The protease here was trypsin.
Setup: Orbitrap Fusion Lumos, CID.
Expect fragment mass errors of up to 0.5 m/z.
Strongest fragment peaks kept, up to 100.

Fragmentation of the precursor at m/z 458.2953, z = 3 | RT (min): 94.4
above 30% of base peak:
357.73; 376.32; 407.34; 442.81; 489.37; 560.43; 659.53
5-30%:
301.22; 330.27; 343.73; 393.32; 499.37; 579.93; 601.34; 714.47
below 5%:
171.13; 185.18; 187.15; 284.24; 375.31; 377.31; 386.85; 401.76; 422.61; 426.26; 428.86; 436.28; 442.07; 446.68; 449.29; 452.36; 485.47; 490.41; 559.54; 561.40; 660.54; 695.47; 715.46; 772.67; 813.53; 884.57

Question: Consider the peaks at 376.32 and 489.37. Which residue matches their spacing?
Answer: The gap equals 113.05 and corresponds to leucine or isoleucine (L/I), which has a residue mass of 113.08.

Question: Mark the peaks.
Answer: b3(2+) (301.22), y4(2+) (330.27), b4(2+) (357.73), y1 (376.32), y1 iso1 (377.31), y5(2+) (386.85), b5(2+) (407.34), b2-18 (436.28), b6(2+) (442.81), y2 (489.37), b7(2+) (499.37), y3 (560.43), y3 iso1 (561.40), b3 (601.34), y4 (659.53), y4 iso1 (660.54), b4 (714.47), b4 iso1 (715.46), b5 (813.53), b6 (884.57)

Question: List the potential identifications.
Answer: [+229.1629]-SHFIVALK[+229.1629] (prob. 99%)

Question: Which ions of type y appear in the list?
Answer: y1, y2, y3, y4 and y5.

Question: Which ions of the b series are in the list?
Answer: b3, b4, b5, b6 and b7.

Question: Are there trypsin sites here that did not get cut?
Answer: No missed cleavages.